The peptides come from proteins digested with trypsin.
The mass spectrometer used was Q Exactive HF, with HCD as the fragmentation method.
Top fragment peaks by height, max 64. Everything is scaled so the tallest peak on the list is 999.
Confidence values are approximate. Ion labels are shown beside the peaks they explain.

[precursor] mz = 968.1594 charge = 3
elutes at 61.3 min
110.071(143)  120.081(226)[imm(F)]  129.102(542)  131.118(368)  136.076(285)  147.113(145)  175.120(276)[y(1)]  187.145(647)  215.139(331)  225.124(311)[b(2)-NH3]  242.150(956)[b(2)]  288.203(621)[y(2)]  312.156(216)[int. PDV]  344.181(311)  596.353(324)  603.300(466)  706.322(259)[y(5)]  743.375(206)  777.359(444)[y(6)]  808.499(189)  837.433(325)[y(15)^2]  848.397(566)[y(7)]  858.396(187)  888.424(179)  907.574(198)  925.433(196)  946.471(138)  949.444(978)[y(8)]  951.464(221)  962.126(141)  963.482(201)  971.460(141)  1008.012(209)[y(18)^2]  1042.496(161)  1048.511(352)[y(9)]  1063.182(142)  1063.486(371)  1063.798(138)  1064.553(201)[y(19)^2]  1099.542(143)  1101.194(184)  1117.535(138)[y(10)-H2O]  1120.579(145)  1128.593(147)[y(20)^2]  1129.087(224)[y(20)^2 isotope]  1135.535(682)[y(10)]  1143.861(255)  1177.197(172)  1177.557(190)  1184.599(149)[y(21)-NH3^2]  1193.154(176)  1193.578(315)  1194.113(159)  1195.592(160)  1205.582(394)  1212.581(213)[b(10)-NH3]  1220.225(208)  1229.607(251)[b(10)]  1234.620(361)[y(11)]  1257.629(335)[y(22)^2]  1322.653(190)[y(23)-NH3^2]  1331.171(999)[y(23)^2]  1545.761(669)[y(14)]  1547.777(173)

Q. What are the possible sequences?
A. LQFEEQLNNIKPDVVSVTAAC(cam)EELR (near certain, 99%)

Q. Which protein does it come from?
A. Protein diaphanous homolog 1 (LOC118318994, A0A8D3B9G4), residues 875 to 899 (not unique: other genes encoding it, 2).

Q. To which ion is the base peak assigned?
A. The signal at m/z 1331.171 is annotated y(23)^2: the last 23 residues (FEEQLNNIKPDVVSVTAACEELR), charge 2+.

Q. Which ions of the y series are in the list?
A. y1, y2, y5, y6, y7, y8, y9, y10, y11, y14, y15, y18, y19, y20, y22 and y23.